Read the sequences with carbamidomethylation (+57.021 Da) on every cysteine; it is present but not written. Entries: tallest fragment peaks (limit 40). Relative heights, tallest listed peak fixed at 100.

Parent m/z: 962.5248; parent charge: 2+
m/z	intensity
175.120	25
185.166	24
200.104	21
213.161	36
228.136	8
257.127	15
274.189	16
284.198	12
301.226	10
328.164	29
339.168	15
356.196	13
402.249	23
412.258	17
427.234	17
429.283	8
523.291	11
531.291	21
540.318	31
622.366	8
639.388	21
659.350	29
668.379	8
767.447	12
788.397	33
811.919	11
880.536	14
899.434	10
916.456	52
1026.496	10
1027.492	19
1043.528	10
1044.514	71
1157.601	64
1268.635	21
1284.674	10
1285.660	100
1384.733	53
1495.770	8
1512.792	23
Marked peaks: [(175.120, "y1"), (185.166, "a2"), (200.104, "int(AQ)"), (213.161, "b2"), (228.136, "int(QV)"), (257.127, "int(QQ)"), (274.189, "y2"), (284.198, "b3"), (328.164, "int(AQQ)"), (356.196, "int(QQV)"), (402.249, "y3"), (412.258, "b4"), (427.234, "int(AQQV)"), (523.291, "b5-17"), (531.291, "y4"), (540.318, "b5"), (622.366, "b6-17"), (639.388, "b6"), (659.350, "y5"), (767.447, "b7"), (788.397, "y6"), (811.919, "y13-18^2"), (880.536, "b8"), (899.434, "y7-17"), (916.456, "y7"), (1026.496, "y8-18"), (1027.492, "y8-17"), (1044.514, "y8"), (1157.601, "y9"), (1268.635, "y10-17"), (1285.660, "y10"), (1384.733, "y11"), (1495.770, "y12-17"), (1512.792, "y12")]
Match: VIAQQVQLQQQ(+0.98)QEQVR - fairly high, 95%
Molecular formula: C81H138N26O28 | Intensity explained: 93% | Bonds covered: 14 of 15 | Protein match: Transcription factor AP-4 (TFAP4, Q01664) | Position in protein: 190-205 | Residues the ladder does not order: V1-I2

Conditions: The biological material was derived from Homo sapiens. Protease used: trypsin. Fragmentation was carried out by HCD.